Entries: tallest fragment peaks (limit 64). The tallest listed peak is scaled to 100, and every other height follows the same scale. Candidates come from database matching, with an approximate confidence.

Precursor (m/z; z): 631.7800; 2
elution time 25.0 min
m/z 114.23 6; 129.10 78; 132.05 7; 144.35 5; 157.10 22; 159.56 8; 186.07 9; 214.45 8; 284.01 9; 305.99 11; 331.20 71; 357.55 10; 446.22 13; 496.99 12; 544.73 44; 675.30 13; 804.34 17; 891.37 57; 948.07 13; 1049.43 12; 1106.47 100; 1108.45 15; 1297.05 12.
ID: GVGGTSENDDPSK - secure
Modified residues: none | Chemical formula: C49H79N15O24 | Calculated monoisotopic mass: 1261.5422 Da | Precursor mass error: +2.5 ppm | Share of listed intensity explained: 78% | Bond coverage: 7 of 12 | Protein's organism: Homo sapiens | Observed mass: 1261.545 Da | Order not shown by the fragments: G1-V2, G4-T5, N8-D9, P11-K13
Marked peaks:
a2: 129.10
b2: 157.10
y3: 331.20
y4: 446.22
y11-H2O 2+: 544.73
y6: 675.30
y7: 804.34
y8: 891.37
y10: 1049.43
y11: 1106.47

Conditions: The sample is from Homo sapiens. Ion dissociation was performed by HCD.